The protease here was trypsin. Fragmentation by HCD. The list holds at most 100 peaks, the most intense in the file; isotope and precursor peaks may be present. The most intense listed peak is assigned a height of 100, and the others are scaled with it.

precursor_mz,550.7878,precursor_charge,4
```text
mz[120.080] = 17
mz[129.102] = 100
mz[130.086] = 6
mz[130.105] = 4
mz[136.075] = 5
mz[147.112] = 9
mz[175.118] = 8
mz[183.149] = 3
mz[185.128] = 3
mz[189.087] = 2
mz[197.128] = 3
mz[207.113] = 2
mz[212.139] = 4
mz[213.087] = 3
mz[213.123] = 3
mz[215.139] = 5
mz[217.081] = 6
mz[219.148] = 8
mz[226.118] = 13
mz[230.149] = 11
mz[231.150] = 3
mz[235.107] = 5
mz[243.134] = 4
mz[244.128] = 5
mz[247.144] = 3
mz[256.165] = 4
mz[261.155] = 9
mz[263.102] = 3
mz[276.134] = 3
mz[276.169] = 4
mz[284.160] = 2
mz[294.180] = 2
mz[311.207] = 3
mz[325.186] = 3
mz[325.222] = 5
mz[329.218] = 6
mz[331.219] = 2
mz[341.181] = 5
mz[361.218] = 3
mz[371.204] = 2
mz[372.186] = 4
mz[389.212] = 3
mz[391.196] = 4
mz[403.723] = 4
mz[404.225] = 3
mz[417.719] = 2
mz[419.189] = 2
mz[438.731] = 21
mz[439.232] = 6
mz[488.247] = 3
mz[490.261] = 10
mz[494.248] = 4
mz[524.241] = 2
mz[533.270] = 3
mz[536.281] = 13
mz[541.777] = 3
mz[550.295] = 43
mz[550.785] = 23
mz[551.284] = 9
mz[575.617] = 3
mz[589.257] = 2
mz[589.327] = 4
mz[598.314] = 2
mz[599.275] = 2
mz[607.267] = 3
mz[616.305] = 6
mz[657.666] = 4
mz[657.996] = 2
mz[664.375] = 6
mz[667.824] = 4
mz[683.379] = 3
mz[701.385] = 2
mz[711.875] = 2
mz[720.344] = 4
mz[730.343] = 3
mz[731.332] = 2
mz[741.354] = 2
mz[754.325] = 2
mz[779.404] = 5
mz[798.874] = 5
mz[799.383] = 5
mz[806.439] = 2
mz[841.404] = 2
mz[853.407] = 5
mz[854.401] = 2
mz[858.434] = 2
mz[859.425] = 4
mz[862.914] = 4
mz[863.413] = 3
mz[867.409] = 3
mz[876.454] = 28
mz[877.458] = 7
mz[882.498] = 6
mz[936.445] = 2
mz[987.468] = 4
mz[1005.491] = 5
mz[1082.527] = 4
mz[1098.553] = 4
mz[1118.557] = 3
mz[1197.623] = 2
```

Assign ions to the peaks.
120.080 F immonium | 129.102 y1-H2O | 130.086 y1-NH3 | 130.105 y1-H2O 13C | 147.112 y1 | 189.087 SE-CO internal | 207.113 FS-CO internal | 212.139 b2-H2O | 213.087 PD internal | 213.123 b2-NH3 | 215.139 EL-CO internal | 217.081 SE internal | 219.148 VF-CO internal | 230.149 b2 | 231.150 b2 13C | 235.107 FS internal | 243.134 EL internal | 244.128 y2-NH3 | 247.144 VF internal | 261.155 y2 | 263.102 DF internal | 276.134 FQ internal | 276.169 FK internal | 294.180 b5-NH3++ | 311.207 b3-H2O | 329.218 b3 | 341.181 PDK internal | 371.204 y3-H2O | 372.186 y3-NH3 | 389.212 y3 | 391.196 FKD internal | 404.225 KFQ internal | 438.731 y7++ | 439.232 y7++ 13C | 488.247 PDKF internal | 490.261 VFKD internal | 494.248 y8-H2O++ | 533.270 b9-NH3++ | 536.281 y4 | 541.777 b9++ | 550.785 parent++++ | 575.617 y14+++ | 598.314 b10++ | 616.305 PDKFQ internal | 657.666 y16+++ | 657.996 y16+++ 13C | 664.375 y5 | 667.824 y11++ | 701.385 b6-H2O | 730.343 PDKFQN internal | 741.354 y12++ | 779.404 y6 | 798.874 y13++ | 858.434 y7-H2O | 859.425 y7-NH3 | 862.914 y14++ | 863.413 y14++ 13C | 876.454 y7 | 877.458 y7 13C | 936.445 y15++ | 1005.491 y8

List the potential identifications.
1. TKVFKDFSELEPDKFQNK (99%)

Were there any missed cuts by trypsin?
3 altogether: after K2, K5 and K14.

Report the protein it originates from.
Glycogen phosphorylase, liver form (PYGL, P06737), residues 466 to 483.